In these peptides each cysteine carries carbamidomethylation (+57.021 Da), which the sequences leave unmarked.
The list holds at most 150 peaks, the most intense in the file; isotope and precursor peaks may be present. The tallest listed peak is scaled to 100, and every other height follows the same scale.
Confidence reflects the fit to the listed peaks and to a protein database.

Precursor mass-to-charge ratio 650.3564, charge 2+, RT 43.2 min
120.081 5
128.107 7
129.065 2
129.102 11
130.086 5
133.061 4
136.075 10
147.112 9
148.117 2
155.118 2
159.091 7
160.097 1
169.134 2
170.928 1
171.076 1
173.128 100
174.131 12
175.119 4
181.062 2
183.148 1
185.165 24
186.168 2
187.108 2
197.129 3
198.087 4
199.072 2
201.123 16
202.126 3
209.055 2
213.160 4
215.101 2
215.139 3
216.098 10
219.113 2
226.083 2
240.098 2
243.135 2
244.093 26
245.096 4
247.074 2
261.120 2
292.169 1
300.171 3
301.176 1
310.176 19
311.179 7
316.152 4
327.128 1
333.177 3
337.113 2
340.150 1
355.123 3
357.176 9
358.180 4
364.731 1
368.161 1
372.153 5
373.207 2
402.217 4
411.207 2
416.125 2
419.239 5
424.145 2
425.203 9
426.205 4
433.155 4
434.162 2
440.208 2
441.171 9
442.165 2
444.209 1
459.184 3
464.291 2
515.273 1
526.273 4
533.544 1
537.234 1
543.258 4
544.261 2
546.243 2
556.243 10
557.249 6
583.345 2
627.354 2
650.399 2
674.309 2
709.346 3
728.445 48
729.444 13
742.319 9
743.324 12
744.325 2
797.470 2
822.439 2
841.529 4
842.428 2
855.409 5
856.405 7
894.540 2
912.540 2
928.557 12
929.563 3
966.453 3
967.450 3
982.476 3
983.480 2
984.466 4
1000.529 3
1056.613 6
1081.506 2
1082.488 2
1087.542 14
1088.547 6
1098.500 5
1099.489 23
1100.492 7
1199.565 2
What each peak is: y6 = 728.445, b2 = 244.093, y6 isotope = 729.444, y8 = 928.557, a2 = 216.098, b4-H2O = 441.171, y9 = 1056.613, y3 = 419.239, b3 = 372.153, imm F = 120.081, y3-NH3 = 402.217, y1 = 175.119, b2 isotope = 245.096, y7 = 841.529, y8 isotope = 929.563, b4 = 459.184, b3-NH3 = 355.123, b2-H2O = 226.083, y6 2+ = 364.731
Assignment: NEQSIPVLPFR - very strong
Chemical formula: C59H94N16O17 | Error: -0.0 ppm | Bonds covered: 6 of 10 | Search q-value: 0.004 | Observed mass: 1298.698 Da
Likely interfering peptide: TVDQLWMDYK (2+), giving y1 = 147.112, b2 = 201.123, y2 = 310.176, b3 = 316.152, y3 = 425.203, b4 = 444.209, y4 = 556.243, y5 = 742.319, y6 = 855.409

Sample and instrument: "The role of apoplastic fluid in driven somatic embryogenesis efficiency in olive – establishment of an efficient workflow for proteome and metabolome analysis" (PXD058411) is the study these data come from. Origin (species): Olea europaea subsp. europaea. Recorded for this sample: strain: cultivar Galega vulgar, embryogenic line; material: conditioned culture medium (secretome). The sample was digested using trypsin. The data come from Orbitrap Exploris 240.